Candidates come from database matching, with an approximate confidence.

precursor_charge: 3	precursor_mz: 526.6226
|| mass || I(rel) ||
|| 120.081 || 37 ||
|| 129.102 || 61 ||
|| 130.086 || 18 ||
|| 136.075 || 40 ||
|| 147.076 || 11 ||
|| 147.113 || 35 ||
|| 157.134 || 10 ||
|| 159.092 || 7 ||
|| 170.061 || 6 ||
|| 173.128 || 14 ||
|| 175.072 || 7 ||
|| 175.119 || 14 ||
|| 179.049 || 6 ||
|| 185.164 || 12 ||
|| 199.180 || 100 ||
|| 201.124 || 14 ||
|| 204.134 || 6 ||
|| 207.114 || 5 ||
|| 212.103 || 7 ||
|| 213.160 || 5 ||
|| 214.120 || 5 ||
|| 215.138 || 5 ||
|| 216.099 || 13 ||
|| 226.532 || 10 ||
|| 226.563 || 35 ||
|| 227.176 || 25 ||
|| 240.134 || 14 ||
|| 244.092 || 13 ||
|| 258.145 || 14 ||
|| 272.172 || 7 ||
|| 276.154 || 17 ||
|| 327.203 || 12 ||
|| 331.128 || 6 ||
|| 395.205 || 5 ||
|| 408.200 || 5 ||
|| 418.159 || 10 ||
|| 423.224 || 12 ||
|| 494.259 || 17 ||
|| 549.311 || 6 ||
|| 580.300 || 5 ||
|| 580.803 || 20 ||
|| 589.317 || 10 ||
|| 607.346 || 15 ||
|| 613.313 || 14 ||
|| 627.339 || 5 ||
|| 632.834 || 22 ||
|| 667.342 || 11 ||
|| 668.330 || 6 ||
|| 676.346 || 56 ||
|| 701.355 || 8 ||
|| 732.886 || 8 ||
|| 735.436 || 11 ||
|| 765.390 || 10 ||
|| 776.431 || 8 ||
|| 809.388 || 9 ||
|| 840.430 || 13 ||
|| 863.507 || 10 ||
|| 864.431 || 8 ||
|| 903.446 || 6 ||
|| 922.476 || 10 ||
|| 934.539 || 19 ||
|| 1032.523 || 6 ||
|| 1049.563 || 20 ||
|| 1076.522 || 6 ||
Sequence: IISSQDAQKLAFEK [99%]
Modified residues: none; Molecular formula: C70H116N18O23; Monoisotopic mass: 1576.8461 Da; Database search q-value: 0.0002; Taxon: Fervidobacterium changbaicum; Neutral mass: 1576.846 Da
Fragment assignments: a2 = 199.180, y1-H2O = 129.102, y12++ = 676.346, imm(F) = 120.081, y1 = 147.113, b2 = 227.176, y11++ = 632.834, y9 = 1049.563, y10-NH3++ = 580.803, y8 = 934.539, y1-NH3 = 130.086, y4 = 494.259, y2 = 276.154, y5 = 607.346, internal-IS-CO = 173.128, internal-IS = 201.124, y2-H2O = 258.145, internal-QD = 244.092, internal-SQ = 216.099, y3 = 423.224, y6 = 735.436, internal-SS-CO = 147.076, y12-H2O++ = 667.342, y7 = 863.507, y10++ = 589.317, internal-SSQD = 418.159, y13++ = 732.886, internal-SS = 175.072, internal-SQD = 331.128, y9-NH3 = 1032.523, y10-H2O++ = 580.300

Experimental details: The specimen is from Fervidobacterium changbaicum. Conditions of this sample: strain: CBS-1; genome: CP026721. The proteins were cleaved with trypsin. MS/MS acquired on Orbitrap Exploris 480.